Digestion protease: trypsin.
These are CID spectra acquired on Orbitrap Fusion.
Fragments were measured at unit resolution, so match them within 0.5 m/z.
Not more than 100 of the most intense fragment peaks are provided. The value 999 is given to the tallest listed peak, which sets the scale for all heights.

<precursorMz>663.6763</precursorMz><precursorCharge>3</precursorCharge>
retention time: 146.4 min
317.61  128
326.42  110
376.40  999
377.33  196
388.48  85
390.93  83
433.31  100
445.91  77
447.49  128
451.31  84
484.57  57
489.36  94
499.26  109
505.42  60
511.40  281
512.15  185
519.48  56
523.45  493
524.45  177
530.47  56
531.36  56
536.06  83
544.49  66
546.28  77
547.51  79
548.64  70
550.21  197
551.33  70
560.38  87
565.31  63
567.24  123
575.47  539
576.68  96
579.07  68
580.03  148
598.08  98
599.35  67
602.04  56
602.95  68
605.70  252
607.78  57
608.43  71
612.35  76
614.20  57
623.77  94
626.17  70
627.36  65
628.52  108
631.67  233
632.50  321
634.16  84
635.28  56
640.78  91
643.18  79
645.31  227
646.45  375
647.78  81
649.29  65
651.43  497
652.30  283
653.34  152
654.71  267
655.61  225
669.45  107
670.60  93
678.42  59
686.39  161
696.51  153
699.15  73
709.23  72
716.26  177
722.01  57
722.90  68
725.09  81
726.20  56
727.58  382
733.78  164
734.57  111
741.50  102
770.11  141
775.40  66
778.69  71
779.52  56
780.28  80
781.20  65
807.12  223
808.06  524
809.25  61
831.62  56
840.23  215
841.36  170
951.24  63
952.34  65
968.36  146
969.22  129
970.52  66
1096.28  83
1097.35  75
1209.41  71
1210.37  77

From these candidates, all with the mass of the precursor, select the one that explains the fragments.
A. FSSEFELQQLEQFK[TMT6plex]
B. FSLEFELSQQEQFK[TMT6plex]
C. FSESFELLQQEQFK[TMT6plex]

A fits best.

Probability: 0.99
Assigned peaks: 326.42 is y3^2+, 376.40 is y1, 377.33 is y1 isotope, 390.93 is y4^2+, 433.31 is b4-H2O, 447.49 is y5^2+, 451.31 is b4, 505.42 is y2-H2O, 511.40 is y6^2+, 523.45 is y2, 524.45 is y2 isotope, 575.47 is y7^2+, 605.70 is b10^2+, 651.43 is y3, 696.51 is y9^2+, 725.09 is b12-H2O^2+, 727.58 is b6, 770.11 is y10^2+, 968.36 is b8